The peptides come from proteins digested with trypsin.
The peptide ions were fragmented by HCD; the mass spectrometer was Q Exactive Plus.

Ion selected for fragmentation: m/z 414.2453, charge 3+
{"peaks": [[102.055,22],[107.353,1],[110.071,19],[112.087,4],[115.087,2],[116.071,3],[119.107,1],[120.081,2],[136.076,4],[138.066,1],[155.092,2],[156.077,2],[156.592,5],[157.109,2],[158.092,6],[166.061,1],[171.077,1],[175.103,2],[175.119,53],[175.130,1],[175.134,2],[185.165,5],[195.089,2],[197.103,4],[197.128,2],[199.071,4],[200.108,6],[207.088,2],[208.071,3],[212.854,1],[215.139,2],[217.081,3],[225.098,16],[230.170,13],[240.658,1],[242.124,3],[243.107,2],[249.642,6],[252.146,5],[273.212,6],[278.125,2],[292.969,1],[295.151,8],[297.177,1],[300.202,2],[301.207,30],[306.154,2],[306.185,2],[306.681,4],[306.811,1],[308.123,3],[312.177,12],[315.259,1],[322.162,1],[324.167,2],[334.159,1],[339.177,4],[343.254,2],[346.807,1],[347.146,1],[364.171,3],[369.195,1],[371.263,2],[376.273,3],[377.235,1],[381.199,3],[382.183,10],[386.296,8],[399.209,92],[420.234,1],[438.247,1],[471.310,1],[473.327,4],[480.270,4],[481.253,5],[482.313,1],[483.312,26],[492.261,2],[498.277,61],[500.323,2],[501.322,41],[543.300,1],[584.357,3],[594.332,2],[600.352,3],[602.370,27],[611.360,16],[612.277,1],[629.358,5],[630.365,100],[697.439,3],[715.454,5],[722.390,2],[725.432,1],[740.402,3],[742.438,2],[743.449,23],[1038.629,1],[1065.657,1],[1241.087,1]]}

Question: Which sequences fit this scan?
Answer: (tmt)-ALSELVSHR - very high

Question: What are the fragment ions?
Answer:
* 102.055 = imm. E
* 110.071 = imm. H
* 112.087 = imm. R-NH3
* 156.592 = y2^2
* 157.109 = y1-H2O
* 158.092 = y1-NH3
* 175.119 = y1
* 197.103 = SH-CO internal
* 199.071 = SE-H2O internal
* 200.108 = y3^2
* 207.088 = SH-H2O internal
* 217.081 = SE internal
* 225.098 = SH internal
* 230.170 = whole tag
* 249.642 = y4^2
* 273.212 = a1
* 295.151 = y2-NH3
* 297.177 = y5-H2O^2
* 301.207 = b1
* 306.154 = VSH-H2O internal
* 306.185 = y5^2
* 312.177 = y2
* 324.167 = VSH internal
* 381.199 = y3-H2O
* 382.183 = y3-NH3
* 386.296 = a2
* 399.209 = y3
* 473.327 = a3
* 480.270 = y4-H2O
* 481.253 = y4-NH3
* 483.312 = b3-H2O
* 498.277 = y4
* 501.322 = b3
* 594.332 = y5-NH3
* 602.370 = a4
* 611.360 = y5
* 630.365 = b4
* 715.454 = a5
* 722.390 = y6-H2O
* 725.432 = b5-H2O
* 740.402 = y6
* 743.449 = b5

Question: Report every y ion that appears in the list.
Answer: y1, y2, y3, y4, y5 and y6.

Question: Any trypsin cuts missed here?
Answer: Zero.